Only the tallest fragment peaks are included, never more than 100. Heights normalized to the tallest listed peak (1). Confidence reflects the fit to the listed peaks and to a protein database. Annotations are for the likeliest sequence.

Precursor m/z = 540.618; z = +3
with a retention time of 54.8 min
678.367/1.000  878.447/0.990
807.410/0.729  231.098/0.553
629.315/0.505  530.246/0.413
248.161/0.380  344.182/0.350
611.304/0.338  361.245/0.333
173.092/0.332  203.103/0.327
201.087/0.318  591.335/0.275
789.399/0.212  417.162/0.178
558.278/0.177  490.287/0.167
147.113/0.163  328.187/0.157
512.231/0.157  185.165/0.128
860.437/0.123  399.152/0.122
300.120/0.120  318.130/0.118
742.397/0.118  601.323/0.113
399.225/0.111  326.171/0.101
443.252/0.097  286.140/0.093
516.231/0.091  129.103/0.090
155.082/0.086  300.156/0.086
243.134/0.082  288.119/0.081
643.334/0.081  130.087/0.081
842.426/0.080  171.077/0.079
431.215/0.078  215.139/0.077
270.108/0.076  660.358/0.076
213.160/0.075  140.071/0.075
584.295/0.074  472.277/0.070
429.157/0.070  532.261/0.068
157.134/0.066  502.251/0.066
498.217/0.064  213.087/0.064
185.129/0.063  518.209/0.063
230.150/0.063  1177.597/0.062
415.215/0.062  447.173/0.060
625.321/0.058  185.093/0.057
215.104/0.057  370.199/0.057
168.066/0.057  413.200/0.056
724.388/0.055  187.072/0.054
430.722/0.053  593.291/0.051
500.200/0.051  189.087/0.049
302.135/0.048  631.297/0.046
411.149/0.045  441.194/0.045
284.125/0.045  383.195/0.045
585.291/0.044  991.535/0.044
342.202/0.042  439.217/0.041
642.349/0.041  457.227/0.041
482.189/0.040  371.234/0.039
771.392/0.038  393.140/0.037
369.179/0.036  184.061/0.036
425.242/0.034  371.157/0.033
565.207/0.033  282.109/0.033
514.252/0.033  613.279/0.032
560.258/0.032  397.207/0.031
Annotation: y1 at 147.11 | y2 at 248.16 | y3 at 361.25 | y4 at 490.29 | y5 at 591.34 | y6 at 678.37 | y7 at 807.41 | y8 at 878.45 | y9 at 991.54 | y11 at 1177.60 | b2 at 231.10 | b3 at 344.18 | b4 at 443.25 | b5 at 558.28 | b6 at 629.32 | b7 at 742.40 | y1-H2O at 129.10 | y1-NH3 at 130.09 | y2-H2O at 230.15 | y4-H2O at 472.28 | y6-H2O at 660.36 | y7-H2O at 789.40 | y8-H2O at 860.44 | y8-H2O^2+ at 430.72 | y8-NH3^2+ at 431.22 | b2-H2O at 213.09 | b3-H2O at 326.17 | b4-H2O at 425.24 | b6-H2O at 611.30 | b7-H2O at 724.39 | a2 at 203.10 | a6 at 601.32 | int. AI-CO at 157.13 | int. ST-H2O at 171.08 | int. AE-CO at 173.09 | int. AI at 185.13 | int. LV-CO at 185.17 | int. DA at 187.07 | int. ST at 189.09 | int. AE at 201.09 | int. LV at 213.16 | int. VD at 215.10 | int. LT at 215.14 | int. EL at 243.13 | int. AES-H2O at 270.11 | int. VDA at 286.14 | int. AES at 288.12 | int. EST-H2O at 300.12 | int. DAI at 300.16 | int. EST at 318.13 | int. LVD at 328.19 | int. ELV at 342.20 | int. LVDA at 399.23 | int. ESTE at 447.17 | int. ELVD at 457.23
Potential peptides: {"TELVDAIAESTELTK": "confident"}
Mods: none; Chemical formula: C69H118N16O28; Bonds covered: 13 of 14; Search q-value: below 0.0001; Protein's organism: Photorhabdus laumondii; Order not shown by the fragments: T1-E2

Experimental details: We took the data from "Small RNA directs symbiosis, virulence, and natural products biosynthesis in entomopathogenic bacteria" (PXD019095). Sample from Photorhabdus laumondii. Enzymatic digestion was performed using trypsin. MS instrument: Q Exactive.